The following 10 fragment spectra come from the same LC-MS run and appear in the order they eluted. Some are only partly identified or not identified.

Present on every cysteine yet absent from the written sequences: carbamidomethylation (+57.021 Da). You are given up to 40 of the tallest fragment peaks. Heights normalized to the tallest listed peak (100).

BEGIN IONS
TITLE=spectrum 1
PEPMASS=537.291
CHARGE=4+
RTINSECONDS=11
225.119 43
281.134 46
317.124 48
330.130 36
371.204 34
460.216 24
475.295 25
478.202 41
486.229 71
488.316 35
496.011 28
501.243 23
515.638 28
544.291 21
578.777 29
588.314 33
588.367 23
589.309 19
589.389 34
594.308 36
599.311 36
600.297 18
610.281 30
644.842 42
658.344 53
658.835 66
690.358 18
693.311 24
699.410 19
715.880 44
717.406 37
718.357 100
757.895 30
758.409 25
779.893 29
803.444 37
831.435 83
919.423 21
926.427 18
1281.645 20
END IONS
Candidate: VRDFAEIKGNGEIEINITK
Estimated probability: 99%
Ions assigned: {"y4": 475.295, "y5": 588.367, "y6": 717.406, "b3": 371.204, "b5": 589.309, "b6": 718.357, "b7": 831.435, "b11++": 594.308, "b12++": 658.835, "b14++": 779.893, "y6-H2O": 699.410, "b4-NH3": 501.243, "a6": 690.358, "a7": 803.444}

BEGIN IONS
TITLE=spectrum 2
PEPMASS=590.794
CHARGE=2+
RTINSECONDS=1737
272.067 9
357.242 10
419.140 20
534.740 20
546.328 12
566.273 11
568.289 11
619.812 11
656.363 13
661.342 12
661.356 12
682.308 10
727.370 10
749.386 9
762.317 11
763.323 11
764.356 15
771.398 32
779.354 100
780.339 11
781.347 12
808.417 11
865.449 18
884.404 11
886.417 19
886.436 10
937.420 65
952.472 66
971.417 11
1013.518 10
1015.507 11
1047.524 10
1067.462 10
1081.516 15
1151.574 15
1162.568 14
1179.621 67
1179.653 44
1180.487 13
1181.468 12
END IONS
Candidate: VESGFDISAQK
Estimated probability: 99%
Ions assigned: {"y5": 546.328, "y6": 661.356, "y7": 808.417, "y8": 865.449, "y9": 952.472, "y10": 1081.516}

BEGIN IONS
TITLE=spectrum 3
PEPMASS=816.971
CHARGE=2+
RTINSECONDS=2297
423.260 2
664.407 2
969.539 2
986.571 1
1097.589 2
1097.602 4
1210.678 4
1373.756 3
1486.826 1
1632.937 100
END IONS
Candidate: VLRPSSITDQIYIK
Estimated probability: 90%
Ions assigned: {"y3": 423.260, "y5": 664.407, "b9": 969.539, "b10": 1097.589, "b11": 1210.678, "b12": 1373.756, "b13": 1486.826, "parent": 1632.937}

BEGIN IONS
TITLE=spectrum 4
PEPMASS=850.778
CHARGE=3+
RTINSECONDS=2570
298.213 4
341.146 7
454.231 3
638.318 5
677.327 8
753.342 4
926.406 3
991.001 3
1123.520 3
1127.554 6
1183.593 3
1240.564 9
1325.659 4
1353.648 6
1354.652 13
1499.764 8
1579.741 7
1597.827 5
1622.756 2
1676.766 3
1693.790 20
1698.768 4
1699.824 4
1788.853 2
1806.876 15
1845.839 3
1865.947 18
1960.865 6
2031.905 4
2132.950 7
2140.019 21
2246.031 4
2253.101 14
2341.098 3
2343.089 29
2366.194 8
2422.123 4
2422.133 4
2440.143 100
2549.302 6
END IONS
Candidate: AIIICNPGNPTGYLYTREELQK
Estimated probability: 60%
Ions assigned: {"y13": 1597.827, "y16": 1865.947, "y18": 2140.019, "y19": 2253.101, "y20": 2366.194, "y20++": 1183.593, "b3": 298.213, "b13-NH3": 1354.652}

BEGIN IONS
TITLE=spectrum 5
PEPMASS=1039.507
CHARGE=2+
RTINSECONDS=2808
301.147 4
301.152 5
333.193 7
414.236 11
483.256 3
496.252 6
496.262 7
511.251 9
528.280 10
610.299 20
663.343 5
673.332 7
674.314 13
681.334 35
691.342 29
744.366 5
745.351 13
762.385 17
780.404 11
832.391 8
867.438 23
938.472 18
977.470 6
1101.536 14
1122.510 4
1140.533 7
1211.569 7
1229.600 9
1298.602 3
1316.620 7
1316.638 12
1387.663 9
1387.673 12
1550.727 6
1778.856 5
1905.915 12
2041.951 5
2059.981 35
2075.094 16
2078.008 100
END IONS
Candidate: ATQLNYASQYASVANYWK
Estimated probability: 99%
Ions assigned: {"y2": 333.193, "y3": 496.252, "y4": 610.299, "y5": 681.334, "y6": 780.404, "y7": 867.438, "y8": 938.472, "y9": 1101.536, "y10": 1229.600, "y11": 1316.620, "y12": 1387.663, "y13": 1550.727, "y16": 1905.915, "b3": 301.152, "b4": 414.236, "b5": 528.280, "b6": 691.342, "b7": 762.385, "b9": 977.470, "b10": 1140.533, "b11": 1211.569, "b12": 1298.602, "b5-NH3": 511.251, "b6-H2O": 673.332, "b6-NH3": 674.314, "b7-H2O": 744.366, "b7-NH3": 745.351, "b8-NH3": 832.391, "a6": 663.343, "parent": 2078.008}

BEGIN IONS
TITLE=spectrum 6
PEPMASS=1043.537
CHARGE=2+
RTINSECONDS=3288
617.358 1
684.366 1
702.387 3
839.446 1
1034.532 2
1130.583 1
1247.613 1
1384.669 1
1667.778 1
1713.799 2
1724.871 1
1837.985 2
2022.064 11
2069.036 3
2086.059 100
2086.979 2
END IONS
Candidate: TM[Oxidation]LLNIHSLEWDEDLLK
Estimated probability: 90%
Ions assigned: {"y5": 617.358, "y10": 1247.613, "y11": 1384.669, "y14": 1724.871, "y15": 1837.985, "b6": 702.387, "b7": 839.446, "b14": 1713.799, "b6-H2O": 684.366, "parent-H2O++": 1034.532, "parent": 2086.059}

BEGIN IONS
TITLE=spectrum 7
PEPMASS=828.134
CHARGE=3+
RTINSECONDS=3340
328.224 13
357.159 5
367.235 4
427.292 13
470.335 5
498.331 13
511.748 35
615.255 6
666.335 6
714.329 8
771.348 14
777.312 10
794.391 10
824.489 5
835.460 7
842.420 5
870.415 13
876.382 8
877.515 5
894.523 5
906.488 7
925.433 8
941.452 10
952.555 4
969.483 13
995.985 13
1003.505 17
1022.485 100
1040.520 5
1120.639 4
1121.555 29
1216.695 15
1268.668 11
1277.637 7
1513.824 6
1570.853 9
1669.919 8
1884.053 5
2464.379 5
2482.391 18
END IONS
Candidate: EKIDLTIVGPEAPLVAGLKDEFK
Estimated probability: 90%
Ions assigned: {"y11": 1216.695, "y14": 1513.824, "y15": 1570.853, "y16": 1669.919, "y16++": 835.460, "y18": 1884.053, "b8-H2O": 894.523, "parent": 2482.391}

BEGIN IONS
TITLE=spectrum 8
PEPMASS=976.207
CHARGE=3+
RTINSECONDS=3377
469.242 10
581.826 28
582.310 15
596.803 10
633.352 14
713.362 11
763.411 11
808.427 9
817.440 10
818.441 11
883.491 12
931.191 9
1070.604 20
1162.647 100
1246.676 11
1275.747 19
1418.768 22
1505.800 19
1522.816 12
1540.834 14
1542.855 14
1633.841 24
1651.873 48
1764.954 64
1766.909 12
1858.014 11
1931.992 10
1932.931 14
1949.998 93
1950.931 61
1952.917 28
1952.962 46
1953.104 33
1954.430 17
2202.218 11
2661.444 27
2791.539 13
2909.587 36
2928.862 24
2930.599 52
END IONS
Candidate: HKENSVIEIITTASQIPQIVGTEYKK
Estimated probability: 60%
Ions assigned: {"y10": 1162.647, "y10++": 581.826, "y11": 1275.747, "y24": 2661.444, "b7": 808.427, "b8++": 469.242, "b15": 1651.873, "b16": 1764.954, "b20": 2202.218, "b11-H2O": 1246.676, "b13-H2O": 1418.768, "b14-H2O": 1505.800, "b15-H2O": 1633.841, "b15-H2O++": 817.440}

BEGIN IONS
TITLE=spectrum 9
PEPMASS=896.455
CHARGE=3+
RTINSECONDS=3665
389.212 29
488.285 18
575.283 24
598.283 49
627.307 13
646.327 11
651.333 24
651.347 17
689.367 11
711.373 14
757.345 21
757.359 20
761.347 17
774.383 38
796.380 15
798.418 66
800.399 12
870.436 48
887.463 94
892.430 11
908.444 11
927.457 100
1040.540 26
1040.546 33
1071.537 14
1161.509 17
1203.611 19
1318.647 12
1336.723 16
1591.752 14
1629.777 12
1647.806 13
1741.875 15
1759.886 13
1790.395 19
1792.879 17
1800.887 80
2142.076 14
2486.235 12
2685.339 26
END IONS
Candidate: IAQAENFLPINGTDYIEFYVGNAK
Estimated probability: 90%
Ions assigned: {"y4": 389.212, "y5": 488.285, "y6": 651.347, "y7": 798.418, "y8": 927.457, "y9": 1040.540, "y10": 1203.611, "y11": 1318.647, "y16": 1800.887, "b6": 627.307, "b7": 774.383, "b8": 887.463, "b15": 1647.806, "y16-NH3++": 892.430, "y22-NH3": 2486.235, "b7-NH3": 757.345, "b8-NH3": 870.436, "b15-H2O": 1629.777, "internal-PINGTD": 598.283}

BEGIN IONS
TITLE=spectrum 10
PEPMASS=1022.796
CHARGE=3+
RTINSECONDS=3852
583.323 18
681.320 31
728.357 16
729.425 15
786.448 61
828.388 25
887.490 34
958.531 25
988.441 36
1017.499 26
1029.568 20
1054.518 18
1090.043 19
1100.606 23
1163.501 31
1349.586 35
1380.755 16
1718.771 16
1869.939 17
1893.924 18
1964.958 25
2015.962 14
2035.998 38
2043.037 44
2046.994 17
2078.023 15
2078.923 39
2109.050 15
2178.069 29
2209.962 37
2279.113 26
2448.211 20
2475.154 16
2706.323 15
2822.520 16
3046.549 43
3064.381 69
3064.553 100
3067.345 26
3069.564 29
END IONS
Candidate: GLSEGGNIEMPIEDQFWGDYFGSFQDK
Estimated probability: 90%
Ions assigned: {"y6": 681.320, "y7": 828.388, "y10": 1163.501, "y11": 1349.586, "y17": 2078.923, "y18": 2209.962, "b8": 728.357, "b10": 988.441}

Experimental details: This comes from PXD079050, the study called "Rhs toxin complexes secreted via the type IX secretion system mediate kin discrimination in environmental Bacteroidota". Material from Chryseobacterium nematophagum was analysed. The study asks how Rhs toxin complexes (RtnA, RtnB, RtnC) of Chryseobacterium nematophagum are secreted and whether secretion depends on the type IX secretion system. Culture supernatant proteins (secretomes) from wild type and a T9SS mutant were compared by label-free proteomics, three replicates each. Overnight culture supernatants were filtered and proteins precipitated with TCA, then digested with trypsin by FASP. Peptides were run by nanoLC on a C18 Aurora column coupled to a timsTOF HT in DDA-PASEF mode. Sample details: material: culture supernatant (secreted proteins); time: overnight culture; extract: TCA precipitation. The protein sample was treated with trypsin for digestion. Measured on timsTOF HT.